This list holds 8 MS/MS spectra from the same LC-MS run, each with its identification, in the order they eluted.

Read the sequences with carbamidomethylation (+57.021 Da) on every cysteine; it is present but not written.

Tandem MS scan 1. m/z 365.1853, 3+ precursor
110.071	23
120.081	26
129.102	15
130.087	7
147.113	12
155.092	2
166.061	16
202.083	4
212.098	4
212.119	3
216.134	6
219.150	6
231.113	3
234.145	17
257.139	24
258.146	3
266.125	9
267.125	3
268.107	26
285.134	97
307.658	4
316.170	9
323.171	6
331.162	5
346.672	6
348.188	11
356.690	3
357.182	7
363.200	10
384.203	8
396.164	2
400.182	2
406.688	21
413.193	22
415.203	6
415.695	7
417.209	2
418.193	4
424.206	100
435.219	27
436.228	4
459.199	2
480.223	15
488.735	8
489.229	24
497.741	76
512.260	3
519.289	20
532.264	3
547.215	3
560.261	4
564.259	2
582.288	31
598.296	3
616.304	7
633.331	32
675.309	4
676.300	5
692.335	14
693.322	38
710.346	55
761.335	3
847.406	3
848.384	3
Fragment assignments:
m/z 424.206: y_7^2+
m/z 285.134: FH internal
m/z 497.741: y_8^2+
m/z 710.346: y_6
m/z 693.322: y_6-NH3
m/z 582.288: y_5
m/z 435.219: y_4
m/z 120.081: immonium F
m/z 489.229: y_8-NH3^2+
m/z 257.139: FH-CO internal
m/z 110.071: immonium H
m/z 413.193: FHQ internal
m/z 234.145: y_2
m/z 129.102: y_1-H2O
m/z 692.335: y_6-H2O
m/z 147.113: y_1
m/z 348.188: y_3
m/z 266.125: HQ internal
m/z 488.735: y_8-H2O^2+
m/z 384.203: b_3
m/z 415.695: y_7-NH3^2+
m/z 130.087: y_1-NH3
m/z 216.134: y_2-H2O
m/z 346.672: y_6-H2O^2+
m/z 219.150: a_2
m/z 415.203: y_7-H2O^2+
m/z 331.162: y_3-NH3
m/z 560.261: FHQF internal
m/z 202.083: SN internal
m/z 418.193: y_4-NH3
m/z 512.260: b_4
m/z 847.406: y_7
m/z 417.209: y_4-H2O
Candidates, best first:
1. VFHQFSNSK, secure

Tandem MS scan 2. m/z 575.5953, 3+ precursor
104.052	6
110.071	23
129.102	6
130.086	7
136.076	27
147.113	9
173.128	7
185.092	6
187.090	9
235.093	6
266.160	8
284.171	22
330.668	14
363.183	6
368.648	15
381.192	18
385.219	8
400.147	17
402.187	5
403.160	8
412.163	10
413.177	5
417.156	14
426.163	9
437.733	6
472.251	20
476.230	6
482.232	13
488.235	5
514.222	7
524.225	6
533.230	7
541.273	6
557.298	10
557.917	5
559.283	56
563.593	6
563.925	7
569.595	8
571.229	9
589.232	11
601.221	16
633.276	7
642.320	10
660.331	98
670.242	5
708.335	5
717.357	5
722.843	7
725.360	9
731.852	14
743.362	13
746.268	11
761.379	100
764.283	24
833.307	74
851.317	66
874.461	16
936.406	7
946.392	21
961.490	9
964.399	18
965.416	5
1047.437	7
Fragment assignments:
m/z 761.379: y_7
m/z 660.331: y_6
m/z 833.307: b_8-H2O
m/z 851.317: b_8
m/z 559.283: y_5
m/z 136.076: immonium Y
m/z 764.283: b_7
m/z 110.071: immonium H
m/z 284.171: y_2
m/z 946.392: b_9-H2O
m/z 472.251: y_4
m/z 964.399: b_9
m/z 381.192: y_7^2+
m/z 400.147: b_3
m/z 874.461: y_8
m/z 601.221: b_6
m/z 330.668: y_6^2+
m/z 731.852: y_14^2+
m/z 417.156: b_8-H2O^2+
m/z 743.362: y_7-H2O
m/z 746.268: b_7-H2O
m/z 642.320: y_6-H2O
m/z 147.113: y_1
m/z 426.163: b_8^2+
m/z 961.490: y_9
m/z 385.219: y_3
m/z 569.595: precursor-H2O^3+
m/z 266.160: y_2-H2O
m/z 1047.437: b_10-H2O
m/z 130.086: y_1-NH3
m/z 722.843: y_14-H2O^2+
m/z 533.230: b_10^2+
m/z 936.406: a_9
m/z 104.052: immonium M
m/z 437.733: y_8^2+
m/z 129.102: y_1-H2O
m/z 541.273: y_5-H2O
m/z 524.225: b_10-H2O^2+
m/z 235.093: a_2
m/z 488.235: y_14^3+
m/z 413.177: SSTH internal
Candidates, best first:
1. MMHGGSYSLTTSSTHK, secure

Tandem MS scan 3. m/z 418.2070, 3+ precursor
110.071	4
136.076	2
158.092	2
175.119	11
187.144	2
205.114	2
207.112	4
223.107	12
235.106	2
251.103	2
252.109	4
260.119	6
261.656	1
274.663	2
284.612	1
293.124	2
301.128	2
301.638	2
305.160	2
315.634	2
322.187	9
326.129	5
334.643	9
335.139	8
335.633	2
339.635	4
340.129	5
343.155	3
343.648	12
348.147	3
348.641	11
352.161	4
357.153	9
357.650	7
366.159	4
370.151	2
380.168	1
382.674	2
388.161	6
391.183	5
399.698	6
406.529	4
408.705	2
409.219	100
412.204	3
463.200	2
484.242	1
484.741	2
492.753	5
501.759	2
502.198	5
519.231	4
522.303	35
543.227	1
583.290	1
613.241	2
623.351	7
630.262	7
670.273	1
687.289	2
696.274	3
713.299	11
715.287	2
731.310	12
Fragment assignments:
m/z 409.219: y_3
m/z 522.303: y_4
m/z 223.107: a_2
m/z 731.310: b_6
m/z 713.299: b_6-H2O
m/z 175.119: y_1
m/z 357.153: b_6-H2O^2+
m/z 322.187: y_2
m/z 623.351: y_5
m/z 357.650: b_6-NH3^2+
m/z 630.262: b_5
m/z 388.161: b_3
m/z 492.753: y_8-H2O^2+
m/z 110.071: immonium H
m/z 366.159: b_6^2+
m/z 252.109: HN internal
m/z 207.112: SF-CO internal
m/z 412.204: precursor-H2O^3+
m/z 501.759: y_8^2+
m/z 305.160: y_2-NH3
m/z 136.076: immonium Y
m/z 235.106: SF internal
m/z 301.128: YH internal
m/z 370.151: b_3-H2O
m/z 205.114: y_3^2+
m/z 158.092: y_1-NH3
m/z 613.241: b_5-NH3
m/z 315.634: b_5^2+
m/z 251.103: b_2
m/z 543.227: YHNQ internal
m/z 583.290: y_9^2+
m/z 261.656: y_4^2+
m/z 380.168: HNQ internal
Candidates, best first:
1. SYHNQTISFR, secure

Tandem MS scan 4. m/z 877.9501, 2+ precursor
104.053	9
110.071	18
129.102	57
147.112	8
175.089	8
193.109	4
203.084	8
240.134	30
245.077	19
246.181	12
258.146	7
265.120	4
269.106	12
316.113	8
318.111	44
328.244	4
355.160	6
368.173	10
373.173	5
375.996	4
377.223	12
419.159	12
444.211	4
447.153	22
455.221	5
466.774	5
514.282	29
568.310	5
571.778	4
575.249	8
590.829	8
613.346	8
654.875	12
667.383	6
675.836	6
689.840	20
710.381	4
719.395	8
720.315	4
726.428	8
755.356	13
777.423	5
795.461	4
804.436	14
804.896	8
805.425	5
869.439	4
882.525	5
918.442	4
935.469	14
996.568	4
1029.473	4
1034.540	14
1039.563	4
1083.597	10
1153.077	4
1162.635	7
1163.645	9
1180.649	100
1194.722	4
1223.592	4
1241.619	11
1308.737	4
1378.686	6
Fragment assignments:
m/z 1180.649: y_11
m/z 129.102: y_1-H2O
m/z 318.111: b_3
m/z 240.134: EK-H2O internal
m/z 514.282: y_4
m/z 447.153: b_4
m/z 689.840: b_13^2+
m/z 245.077: DE internal
m/z 110.071: immonium H
m/z 755.356: b_14^2+
m/z 269.106: HM internal
m/z 419.159: a_4
m/z 377.223: y_3
m/z 654.875: y_12^2+
m/z 246.181: y_2
m/z 1241.619: b_12
m/z 368.173: VHM internal
m/z 1083.597: y_10
m/z 104.053: immonium M
m/z 1163.645: y_11-H2O isotope
m/z 175.089: a_2
m/z 726.428: y_6
m/z 590.829: y_11^2+
m/z 203.084: b_2
m/z 719.395: y_13^2+
m/z 316.113: ADE internal
m/z 613.346: y_5
m/z 804.896: b_15^2+
m/z 147.112: y_1
m/z 575.249: b_5
m/z 1162.635: y_11-H2O
m/z 258.146: EK internal
m/z 1378.686: b_13
m/z 355.160: DEK-H2O internal
m/z 455.221: PSNGV internal
m/z 373.173: DEK internal
m/z 882.525: y_8
m/z 568.310: PSNGVL internal
m/z 1308.737: y_12
m/z 571.778: b_11^2+
m/z 1029.473: b_10
m/z 996.568: y_9
m/z 444.211: ADEK internal
m/z 869.439: precursor-NH3^2+
Candidates, best first:
1. MADEKPSNGVLVHMVK, secure

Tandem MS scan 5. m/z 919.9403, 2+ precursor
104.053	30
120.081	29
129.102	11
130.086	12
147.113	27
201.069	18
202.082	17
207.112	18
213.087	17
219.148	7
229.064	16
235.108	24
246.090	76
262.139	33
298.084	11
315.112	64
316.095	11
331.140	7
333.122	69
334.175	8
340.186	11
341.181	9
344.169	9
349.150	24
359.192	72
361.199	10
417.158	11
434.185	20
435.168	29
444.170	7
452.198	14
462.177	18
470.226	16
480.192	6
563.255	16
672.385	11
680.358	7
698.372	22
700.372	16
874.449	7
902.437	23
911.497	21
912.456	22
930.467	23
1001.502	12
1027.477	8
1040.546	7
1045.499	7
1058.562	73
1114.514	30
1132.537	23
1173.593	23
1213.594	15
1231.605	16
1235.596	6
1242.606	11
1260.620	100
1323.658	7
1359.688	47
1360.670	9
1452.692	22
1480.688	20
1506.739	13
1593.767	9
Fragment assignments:
m/z 1260.620: y_11
m/z 246.090: b_2
m/z 1058.562: y_9
m/z 359.192: y_3
m/z 333.122: b_3
m/z 315.112: b_3-H2O
m/z 1359.688: y_12
m/z 262.139: y_2
m/z 104.053: immonium M
m/z 120.081: immonium F
m/z 147.113: y_1
m/z 349.150: NSF internal
m/z 235.108: SF internal
m/z 1173.593: y_10
m/z 698.372: y_6
m/z 1452.692: a_13
m/z 911.497: y_8
m/z 1480.688: b_13
m/z 207.112: SF-CO internal
m/z 462.177: b_4-H2O
m/z 213.087: PD internal
m/z 202.082: NS internal
m/z 470.226: y_4-H2O
m/z 229.064: b_2-NH3
m/z 452.198: a_4
m/z 130.086: y_1-NH3
m/z 340.186: PLE internal
m/z 316.095: b_3-NH3
m/z 129.102: y_1-H2O
m/z 1242.606: y_11-H2O
m/z 361.199: FGR internal
m/z 341.181: y_3-H2O
m/z 334.175: SFV internal
m/z 331.140: NSF-H2O internal
m/z 1040.546: y_9-H2O
m/z 480.192: b_4
Candidates, best first:
1. MNSFVSDFGRPLEPDK, secure

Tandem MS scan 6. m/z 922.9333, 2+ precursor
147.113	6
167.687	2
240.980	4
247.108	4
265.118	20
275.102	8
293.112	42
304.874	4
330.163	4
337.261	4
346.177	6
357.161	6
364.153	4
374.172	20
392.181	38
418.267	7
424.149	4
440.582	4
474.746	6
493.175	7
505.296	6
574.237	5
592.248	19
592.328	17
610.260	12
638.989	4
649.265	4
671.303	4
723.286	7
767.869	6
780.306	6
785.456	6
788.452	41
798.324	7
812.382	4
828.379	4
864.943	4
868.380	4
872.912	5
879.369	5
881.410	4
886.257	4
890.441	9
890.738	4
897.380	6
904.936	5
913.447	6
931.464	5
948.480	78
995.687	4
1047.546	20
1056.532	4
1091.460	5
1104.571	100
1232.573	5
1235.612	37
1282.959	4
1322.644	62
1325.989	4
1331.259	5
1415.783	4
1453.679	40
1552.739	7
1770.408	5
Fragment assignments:
m/z 1104.571: y_11
m/z 948.480: y_9
m/z 1322.644: y_13
m/z 293.112: b_2
m/z 788.452: y_8
m/z 1453.679: y_14
m/z 392.181: b_3
m/z 1235.612: y_12
m/z 374.172: b_3-H2O
m/z 265.118: a_2
m/z 1047.546: y_10
m/z 592.248: b_5-H2O
m/z 592.328: y_6
m/z 610.260: b_5
m/z 275.102: b_2-H2O
m/z 798.324: b_7
m/z 723.286: b_6-H2O
m/z 1552.739: y_15
m/z 418.267: y_4
m/z 505.296: y_5
m/z 780.306: b_7-H2O
m/z 767.869: y_15-H2O^2+
m/z 897.380: b_8
m/z 147.113: y_1
m/z 357.161: VCP internal
m/z 474.746: y_9^2+
m/z 931.464: y_9-NH3
m/z 879.369: b_8-H2O
Candidates, best first:
1. EYVMSMGVCPVSSSALK, secure

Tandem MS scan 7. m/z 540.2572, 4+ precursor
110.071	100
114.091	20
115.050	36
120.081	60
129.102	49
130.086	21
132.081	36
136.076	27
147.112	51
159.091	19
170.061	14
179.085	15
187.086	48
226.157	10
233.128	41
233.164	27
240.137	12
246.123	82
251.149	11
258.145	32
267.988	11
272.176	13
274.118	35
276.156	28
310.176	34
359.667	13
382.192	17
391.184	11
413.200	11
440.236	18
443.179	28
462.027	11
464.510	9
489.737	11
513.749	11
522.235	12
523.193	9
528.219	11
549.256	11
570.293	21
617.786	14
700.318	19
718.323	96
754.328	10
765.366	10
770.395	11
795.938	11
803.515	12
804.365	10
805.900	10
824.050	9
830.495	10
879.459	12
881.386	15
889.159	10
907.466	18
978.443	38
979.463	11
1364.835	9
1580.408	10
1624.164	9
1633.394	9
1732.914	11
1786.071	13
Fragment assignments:
m/z 110.071: immonium H
m/z 718.323: y_6
m/z 246.123: a_2
m/z 120.081: immonium F
m/z 147.112: y_1
m/z 129.102: y_1-H2O
m/z 187.086: y_3-H2O^2+
m/z 978.443: y_8
m/z 274.118: b_2
m/z 258.145: y_2-H2O
m/z 276.156: y_2
m/z 443.179: PTED internal
m/z 136.076: immonium Y
m/z 130.086: y_1-NH3
m/z 700.318: y_6-H2O
m/z 159.091: immonium W
m/z 382.192: HLM internal
m/z 881.386: y_7
m/z 359.667: y_6^2+
m/z 251.149: HL internal
m/z 549.256: y_9-H2O^2+
m/z 391.184: y_3
m/z 513.749: b_8-NH3^2+
m/z 804.365: y_13-NH3^2+
Candidates, best first:
1. SWLFQHLMHPYPTEDEK, probable

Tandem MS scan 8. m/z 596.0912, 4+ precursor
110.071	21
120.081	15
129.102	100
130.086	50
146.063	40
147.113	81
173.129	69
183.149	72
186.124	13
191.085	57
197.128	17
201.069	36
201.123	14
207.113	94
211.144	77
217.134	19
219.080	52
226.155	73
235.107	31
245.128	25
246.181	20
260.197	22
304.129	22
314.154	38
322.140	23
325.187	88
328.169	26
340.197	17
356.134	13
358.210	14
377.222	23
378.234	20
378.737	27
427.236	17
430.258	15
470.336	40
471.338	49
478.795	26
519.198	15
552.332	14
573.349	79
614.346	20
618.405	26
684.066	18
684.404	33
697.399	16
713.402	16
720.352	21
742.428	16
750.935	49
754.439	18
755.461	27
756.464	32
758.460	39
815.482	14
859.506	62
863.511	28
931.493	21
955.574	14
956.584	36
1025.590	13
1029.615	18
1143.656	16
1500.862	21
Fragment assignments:
m/z 129.102: y_1-H2O
m/z 325.187: PLN internal
m/z 147.113: y_1
m/z 573.349: y_5
m/z 859.506: y_8
m/z 191.085: a_2
m/z 219.080: b_2
m/z 130.086: y_1-NH3
m/z 750.935: y_14^2+
m/z 758.460: y_7
m/z 314.154: b_3-H2O
m/z 201.069: b_2-H2O
m/z 684.404: y_6-NH3
m/z 863.511: y_16^2+
m/z 328.169: PVM internal
m/z 377.222: y_3
m/z 1500.862: y_14
m/z 246.181: y_2
m/z 684.066: y_19^3+
m/z 1029.615: y_10
m/z 340.197: NPK internal
m/z 427.236: PVMV internal
m/z 697.399: PKPFLN internal
m/z 1143.656: y_11
m/z 742.428: y_14-NH3^2+
m/z 120.081: immonium F
m/z 430.258: y_8^2+
m/z 955.574: y_9-NH3
m/z 358.210: PFL internal
m/z 1025.590: y_19^2+
Candidates, best first:
1. MSLPLNPKPFLNGLTGKPVMVK, secure

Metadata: Recorded for this sample: run type: standard. For these spectra the fragmentation method was HCD. No biological sample was used; the peptides were synthesised.